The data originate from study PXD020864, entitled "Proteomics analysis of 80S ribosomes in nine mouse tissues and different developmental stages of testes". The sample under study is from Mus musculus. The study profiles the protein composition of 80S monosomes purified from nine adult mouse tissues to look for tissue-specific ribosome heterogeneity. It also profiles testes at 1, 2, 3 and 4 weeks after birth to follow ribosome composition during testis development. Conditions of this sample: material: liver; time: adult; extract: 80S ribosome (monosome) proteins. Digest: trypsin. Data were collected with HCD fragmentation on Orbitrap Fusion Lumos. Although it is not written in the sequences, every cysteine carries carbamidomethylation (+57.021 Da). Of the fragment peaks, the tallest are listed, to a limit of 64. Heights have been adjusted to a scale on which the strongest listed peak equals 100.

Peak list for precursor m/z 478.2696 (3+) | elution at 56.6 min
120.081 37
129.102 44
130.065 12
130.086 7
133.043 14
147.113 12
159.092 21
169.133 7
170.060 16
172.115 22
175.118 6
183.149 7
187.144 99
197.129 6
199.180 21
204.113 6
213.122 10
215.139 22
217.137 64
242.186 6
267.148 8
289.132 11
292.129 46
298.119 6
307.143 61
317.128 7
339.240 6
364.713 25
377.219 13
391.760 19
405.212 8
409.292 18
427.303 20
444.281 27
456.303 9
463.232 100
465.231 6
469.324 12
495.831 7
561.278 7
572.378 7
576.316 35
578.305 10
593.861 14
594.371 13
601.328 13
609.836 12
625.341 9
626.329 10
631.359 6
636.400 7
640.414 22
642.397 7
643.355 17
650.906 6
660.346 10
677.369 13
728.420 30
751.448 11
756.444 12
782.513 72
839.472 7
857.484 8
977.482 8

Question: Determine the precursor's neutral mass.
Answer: Evaluating 3 × (m/z − 1.00728) gives 1431.787 Da.

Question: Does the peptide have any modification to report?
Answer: None to report.

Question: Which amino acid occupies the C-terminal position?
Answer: It is lysine (K).

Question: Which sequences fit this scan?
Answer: TIKLWNTLGVCK
P(correct): 99%

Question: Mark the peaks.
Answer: 129.10 y1-H2O | 130.09 y1-NH3 | 133.04 immonium C(cam) | 147.11 y1 | 159.09 immonium W | 187.14 a2 | 197.13 b2-H2O | 215.14 b2 | 289.13 y2-H2O | 307.14 y2 | 317.13 int GVC | 463.23 y4 | 576.32 y5 | 601.33 y10-NH3(2+) | 609.84 y10(2+) | 642.40 b5 | 677.37 y6 | 756.44 b6 | 839.47 b7-H2O | 857.48 b7 | 977.48 y8

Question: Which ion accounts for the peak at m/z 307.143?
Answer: The peak at m/z 307.143 is y2: the last 2 residues (CK), charge 1+.

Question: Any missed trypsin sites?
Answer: Number missed: 1, directly after K3.

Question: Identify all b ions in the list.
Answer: b2, b5, b6 and b7.

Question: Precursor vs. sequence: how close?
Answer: Taking 478.2709 as the calculated m/z, the error equals -2.7 ppm.